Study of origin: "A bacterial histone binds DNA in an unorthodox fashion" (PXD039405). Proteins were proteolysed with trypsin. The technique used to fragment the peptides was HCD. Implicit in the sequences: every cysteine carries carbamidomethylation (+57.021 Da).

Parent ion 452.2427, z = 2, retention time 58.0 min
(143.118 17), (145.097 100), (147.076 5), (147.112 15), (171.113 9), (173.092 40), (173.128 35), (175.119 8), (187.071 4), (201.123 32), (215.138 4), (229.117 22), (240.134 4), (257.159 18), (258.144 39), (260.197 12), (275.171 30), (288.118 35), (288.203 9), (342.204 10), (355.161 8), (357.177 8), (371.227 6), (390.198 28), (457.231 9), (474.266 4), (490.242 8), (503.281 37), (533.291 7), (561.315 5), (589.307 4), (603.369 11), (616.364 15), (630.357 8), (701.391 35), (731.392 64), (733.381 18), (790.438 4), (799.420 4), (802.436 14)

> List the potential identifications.
TADILDQK
Probability correct: 0.99
Alternatives: -

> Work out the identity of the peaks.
{"145.10": "a2", "147.11": "y1", "173.09": "b2", "187.07": "int AD", "201.12": "int DI-CO", "229.12": "int DI", "257.16": "y2-H2O", "258.14": "y2-NH3", "275.17": "y2", "288.12": "b3", "342.20": "int DIL", "357.18": "int LDQ", "390.20": "y3", "457.23": "int DILD", "503.28": "y4", "616.36": "y5", "731.39": "y6", "802.44": "y7"}

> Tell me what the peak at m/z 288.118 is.
What appears at m/z 288.118 is b3, namely the first 3 residues (TAD), charge 1+.